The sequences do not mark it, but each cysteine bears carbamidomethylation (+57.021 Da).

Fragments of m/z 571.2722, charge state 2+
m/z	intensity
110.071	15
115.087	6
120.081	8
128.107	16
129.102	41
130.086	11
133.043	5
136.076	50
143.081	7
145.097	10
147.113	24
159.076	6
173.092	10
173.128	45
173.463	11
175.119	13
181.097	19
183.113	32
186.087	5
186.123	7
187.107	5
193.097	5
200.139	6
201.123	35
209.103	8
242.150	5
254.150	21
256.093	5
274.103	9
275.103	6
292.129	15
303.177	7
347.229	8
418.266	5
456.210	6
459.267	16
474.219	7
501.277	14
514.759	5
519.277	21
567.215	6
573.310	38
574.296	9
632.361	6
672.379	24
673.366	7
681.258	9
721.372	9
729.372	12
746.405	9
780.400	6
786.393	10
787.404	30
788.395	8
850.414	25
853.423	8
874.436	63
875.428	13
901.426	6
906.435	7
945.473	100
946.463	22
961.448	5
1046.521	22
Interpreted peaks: y1 +K = 147.113, y3 +SL = 347.229, y4 +A = 418.266, y7 +TSD = 721.372, y8 +E = 850.414, b2 +YQ = 292.129, y1-H2O = 129.102, y1-NH3 = 130.086, y9-NH3 = 961.448, b2-NH3 = 275.103, immonium Y = 136.076
Rank 1: YQETSDASLK
Estimated confidence: 0.99
Could also be: none
Calculated monoisotopic mass: 1140.5299 Da

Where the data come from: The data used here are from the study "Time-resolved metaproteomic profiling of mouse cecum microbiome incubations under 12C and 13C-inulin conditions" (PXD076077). The proteins were cleaved with trypsin. The peptide ions were fragmented by HCD; the mass spectrometer was Orbitrap Fusion.